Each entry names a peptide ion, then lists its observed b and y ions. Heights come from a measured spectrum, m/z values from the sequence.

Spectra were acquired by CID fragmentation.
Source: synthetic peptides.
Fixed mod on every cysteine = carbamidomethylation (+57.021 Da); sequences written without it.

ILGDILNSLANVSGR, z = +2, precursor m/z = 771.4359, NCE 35
(227.175 0.040) "b(2)", (232.140 0.090) "y(2)", (284.197 0.030) "b(3)", (319.172 0.370) "y(3)", (399.224 0.250) "b(4)", (418.241 0.190) "y(4)", (512.308 0.330) "b(5)", (515.786 0.030) "y(10) 2+", (532.284 0.570) "y(5)", (603.321 0.850) "y(6)",
(625.392 0.280) "b(6)", (658.352 0.070) "y(13) 2+", (714.894 0.080) "y(14) 2+", (716.405 0.350) "y(7)", (739.435 0.160) "b(7)", (803.437 0.510) "y(8)", (826.467 0.130) "b(8)", (917.480 1.000) "y(9)", (939.551 0.220) "b(9)", (1010.588 0.170) "b(10)",
(1030.564 0.940) "y(10)", (1124.631 0.090) "b(11)", (1143.648 0.190) "y(11)", (1223.699 0.400) "b(12)", (1258.675 0.050) "y(12)", (1310.731 0.240) "b(13)", (1315.696 0.280) "y(13)", (1367.753 0.030) "b(14)"

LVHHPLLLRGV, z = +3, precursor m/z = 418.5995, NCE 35
(175.108 0.010) "y(2)", (213.160 0.060) "b(2)", (244.142 0.050) "b(4) 2+", (279.192 0.010) "y(5) 2+", (292.669 0.010) "b(5) 2+", (331.209 0.020) "y(3)", (335.734 0.180) "y(6) 2+", (349.211 0.110) "b(6) 2+", (350.219 0.030) "b(3)", (384.261 0.230) "y(7) 2+",
(405.753 0.050) "b(7) 2+", (444.293 0.070) "y(4)", (452.790 0.100) "y(8) 2+", (487.278 0.090) "b(4)", (521.319 1.000) "y(9) 2+", (540.345 0.010) "b(9) 2+", (557.377 0.180) "y(5)", (568.856 0.080) "b(10) 2+", (570.854 0.140) "y(10) 2+", (670.461 0.010) "y(6)",
(767.514 0.120) "y(7)"

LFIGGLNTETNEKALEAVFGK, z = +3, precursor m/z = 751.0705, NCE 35
(261.160 0.110) "b(2)", (374.244 0.030) "b(3)", (431.265 0.010) "b(4)", (488.287 0.010) "b(5)", (521.308 0.010) "y(5)", (601.371 0.030) "b(6)", (650.351 0.010) "y(6)", (653.854 0.030) "y(12) 2+", (718.375 0.020) "y(13) 2+", (768.899 0.040) "y(14) 2+",
(825.920 0.150) "y(15) 2+", (834.472 0.010) "y(8)", (882.462 0.060) "y(16) 2+", (910.973 0.220) "y(17) 2+", (939.484 0.890) "y(18) 2+", (996.026 1.000) "y(19) 2+", (1069.560 0.040) "y(20) 2+"

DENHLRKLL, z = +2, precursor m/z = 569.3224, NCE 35
(245.077 0.040) "b(2)", (359.120 0.010) "b(3)", (373.281 0.070) "y(3)", (383.186 0.020) "b(6) 2+", (390.266 0.080) "y(6) 2+", (447.288 0.620) "y(7) 2+", (496.179 0.110) "b(4)", (503.775 1.000) "b(8) 2+", (511.809 0.500) "y(8) 2+", (529.382 0.150) "y(4)",
(609.263 0.050) "b(5)", (642.466 0.140) "y(5)", (765.364 0.050) "b(6)", (779.525 0.070) "y(6)", (893.568 0.090) "y(7)"

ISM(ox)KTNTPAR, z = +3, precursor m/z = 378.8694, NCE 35
(172.108 0.020) "y(3) 2+", (175.119 0.030) "y(1)", (201.123 0.090) "b(2)", (246.156 0.020) "y(2)", (330.177 0.020) "y(6) 2+", (343.209 0.290) "y(3)", (346.176 0.030) "b(6) 2+", (348.159 0.020) "b(3)", (394.225 0.040) "y(7) 2+", (396.700 0.060) "b(7) 2+",
(444.257 0.040) "y(4)", (445.226 0.030) "b(8) 2+", (467.742 0.450) "y(8) 2+", (476.254 0.010) "b(4)", (480.745 0.030) "b(9) 2+", (511.258 1.000) "y(9) 2+", (558.299 0.010) "y(5)"

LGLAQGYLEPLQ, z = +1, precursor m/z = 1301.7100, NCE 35
(483.293 0.020) "b(5)", (486.256 0.020) "y(4)", (599.340 0.020) "y(5)", (703.377 0.080) "b(7)", (762.403 0.030) "y(6)", (816.461 0.140) "b(8)", (819.425 0.090) "y(7)", (945.504 1.000) "b(9)", (947.483 0.070) "y(8)", (1018.520 0.050) "y(9)",
(1042.557 0.050) "b(10)", (1131.604 0.010) "y(10)", (1155.641 0.470) "b(11)", (1188.626 0.010) "y(11)"

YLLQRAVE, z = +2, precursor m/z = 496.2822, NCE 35
(148.060 0.100) "y(1)", (247.129 0.100) "y(2)", (277.155 0.470) "b(2)", (318.166 0.010) "y(3)", (337.703 0.010) "b(5) 2+", (358.208 0.140) "y(6) 2+", (373.221 0.120) "b(6) 2+", (390.239 0.090) "b(3)", (414.751 0.090) "y(7) 2+", (422.756 0.570) "b(7) 2+",
(474.267 0.170) "y(4)", (518.297 0.040) "b(4)", (602.326 0.300) "y(5)", (674.398 0.060) "b(5)", (715.410 1.000) "y(6)", (745.436 0.220) "b(6)", (828.494 0.040) "y(7)", (844.504 0.530) "b(7)"

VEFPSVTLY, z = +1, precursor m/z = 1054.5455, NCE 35
(376.187 0.030) "b(3)", (473.239 0.030) "b(4)", (495.281 0.010) "y(4)", (560.271 0.060) "b(5)", (659.340 0.440) "b(6)", (679.366 0.630) "y(6)", (760.388 0.250) "b(7)", (826.435 0.550) "y(7)", (873.472 1.000) "b(8)", (955.477 0.020) "y(8)"

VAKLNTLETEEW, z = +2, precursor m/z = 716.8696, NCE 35
(205.097 0.050) "y(1)", (299.208 0.050) "b(3)", (334.140 0.170) "y(2)", (412.292 0.110) "b(4)", (463.182 0.050) "y(3)", (485.782 0.020) "b(9) 2+", (526.335 0.270) "b(5)", (550.303 0.040) "b(10) 2+", (564.230 0.430) "y(4)", (614.825 0.460) "b(11) 2+",
(627.382 0.250) "b(6)", (631.817 0.070) "y(10) 2+", (667.335 0.050) "y(11) 2+", (693.273 0.560) "y(5)", (740.466 0.800) "b(7)", (806.357 0.190) "y(6)", (869.509 1.000) "b(8)", (907.404 0.230) "y(7)", (970.557 0.280) "b(9)", (1021.447 0.090) "y(8)",
(1099.599 0.600) "b(10)", (1134.531 0.190) "y(9)", (1228.642 0.900) "b(11)", (1262.626 0.110) "y(10)", (1333.663 0.010) "y(11)"

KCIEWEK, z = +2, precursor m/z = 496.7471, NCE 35
(147.113 0.041) "y(1)", (276.155 0.041) "y(2)", (289.133 0.041) "b(2)", (402.217 0.041) "b(3)", (423.694 0.020) "b(6) 2+", (432.700 0.102) "y(6) 2+", (462.235 0.286) "y(3)", (531.260 0.102) "b(4)", (591.277 0.102) "y(4)", (704.361 0.286) "y(5)",
(717.339 0.061) "b(5)", (846.381 0.224) "b(6)", (864.392 1.000) "y(6)"

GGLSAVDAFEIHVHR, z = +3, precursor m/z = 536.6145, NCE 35
(228.134 0.090) "b(3)", (274.656 0.010) "y(4) 2+", (315.166 0.110) "b(4)", (331.198 0.030) "y(5) 2+", (386.203 0.180) "b(5)", (395.720 0.040) "y(6) 2+", (411.246 0.010) "y(3)", (469.254 0.060) "y(7) 2+", (485.272 0.090) "b(6)", (504.772 0.110) "y(8) 2+",
(548.305 0.010) "y(4)", (562.286 0.480) "y(9) 2+", (600.299 0.020) "b(7)", (611.820 0.790) "y(10) 2+", (647.339 0.480) "y(11) 2+", (648.833 0.020) "b(13) 2+", (671.336 0.020) "b(8)", (690.855 1.000) "y(12) 2+", (747.397 0.060) "y(13) 2+"